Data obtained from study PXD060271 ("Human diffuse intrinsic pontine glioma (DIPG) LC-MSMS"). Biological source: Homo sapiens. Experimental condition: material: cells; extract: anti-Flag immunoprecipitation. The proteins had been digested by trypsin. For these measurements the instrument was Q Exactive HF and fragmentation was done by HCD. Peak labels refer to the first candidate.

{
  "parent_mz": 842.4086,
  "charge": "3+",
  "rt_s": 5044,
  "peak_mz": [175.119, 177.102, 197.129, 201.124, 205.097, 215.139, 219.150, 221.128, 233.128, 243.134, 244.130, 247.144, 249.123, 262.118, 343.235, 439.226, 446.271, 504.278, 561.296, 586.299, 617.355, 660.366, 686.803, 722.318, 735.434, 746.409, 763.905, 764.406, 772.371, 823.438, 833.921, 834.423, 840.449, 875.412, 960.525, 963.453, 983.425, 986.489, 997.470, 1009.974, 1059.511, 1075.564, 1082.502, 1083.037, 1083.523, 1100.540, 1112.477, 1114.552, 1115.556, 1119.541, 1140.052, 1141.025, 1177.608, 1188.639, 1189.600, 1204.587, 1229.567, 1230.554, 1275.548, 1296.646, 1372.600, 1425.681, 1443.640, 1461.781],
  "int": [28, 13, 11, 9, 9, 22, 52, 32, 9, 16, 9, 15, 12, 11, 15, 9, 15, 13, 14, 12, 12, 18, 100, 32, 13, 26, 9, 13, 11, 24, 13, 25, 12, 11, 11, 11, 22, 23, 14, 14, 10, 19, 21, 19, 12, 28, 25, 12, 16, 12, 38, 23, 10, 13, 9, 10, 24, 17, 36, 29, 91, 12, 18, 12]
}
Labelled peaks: y1 at 175.119 | y4 at 446.271 | y5 at 561.296 | y6 at 660.366 | y7 at 823.438 | y8 at 986.489 | y9 at 1100.540 | y11 at 1296.646 | y15²⁺ at 875.412 | y17²⁺ at 997.470 | y20²⁺ at 1140.052 | b2 at 247.144 | b10 at 1114.552 | b11 at 1229.567 | b13 at 1425.681 | y9-NH3 at 1083.523 | b19-NH3²⁺ at 1082.502 | a2 at 219.150 | b10 M+1 at 1115.556
Ranking: {"FVDGLMIH[Carbamidomethyl]SGDPVNYYVDTAVR": "medium", "FVDGLMIHSGD[Carbamidomethyl]PVNYYVDTAVR": "very low"}
Positional isomers that this scan does not fully resolve.
Measured neutral mass: 2524.204 Da